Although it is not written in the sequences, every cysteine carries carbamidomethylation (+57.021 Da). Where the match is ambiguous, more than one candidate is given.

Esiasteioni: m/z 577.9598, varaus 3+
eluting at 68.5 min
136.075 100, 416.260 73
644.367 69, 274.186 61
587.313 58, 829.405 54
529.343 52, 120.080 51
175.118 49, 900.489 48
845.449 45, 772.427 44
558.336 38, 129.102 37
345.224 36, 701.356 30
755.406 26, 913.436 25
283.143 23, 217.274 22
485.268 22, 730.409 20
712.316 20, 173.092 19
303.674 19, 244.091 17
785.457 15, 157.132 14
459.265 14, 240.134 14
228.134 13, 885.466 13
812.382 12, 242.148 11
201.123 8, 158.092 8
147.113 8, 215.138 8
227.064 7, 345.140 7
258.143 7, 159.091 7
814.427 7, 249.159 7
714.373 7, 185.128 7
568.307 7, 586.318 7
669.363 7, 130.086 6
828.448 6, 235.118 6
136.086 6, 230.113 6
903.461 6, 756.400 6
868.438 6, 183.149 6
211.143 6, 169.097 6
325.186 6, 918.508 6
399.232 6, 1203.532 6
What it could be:
  KENLTQDMQDIAGLR (99%)
Molecular formula: C71H122N22O26S; Monoisotopic mass: 1730.8621 Da; Precursor mass error: -2.6 ppm; Intensity explained: 39%; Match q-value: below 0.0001; From protein: GTP pyrophosphokinase family protein (IGS65_003010, A0AAX1K4L0); Residues: 61-75; Neutral mass: 1730.858 Da
Assignments: 158.092 y1-NH3 | 175.118 y1 | 240.134 b2-H2O | 242.148 internal IAG | 258.143 b2 | 345.140 internal TQD | 345.224 y3 | 399.232 y4-NH3 | 416.260 y4 | 485.268 b4 | 529.343 y5 | 568.307 b5-H2O | 586.318 b5 | 644.367 y6 | 714.373 b6 | 755.406 y7-NH3 | 772.427 y7 | 812.382 b7-NH3 | 829.405 b7 | 885.466 y8-H2O | 903.461 y8 | 1203.532 b10

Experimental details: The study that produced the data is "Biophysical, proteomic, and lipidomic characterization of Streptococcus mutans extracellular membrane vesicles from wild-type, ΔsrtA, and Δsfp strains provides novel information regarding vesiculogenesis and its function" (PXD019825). The sample is from Streptococcus mutans serotype C. The sample: material: cytoplasmic membrane; medium: Terleckyj defined medium; genotype: wild type. The protease used was trypsin. Spectrometer: Q Exactive HF.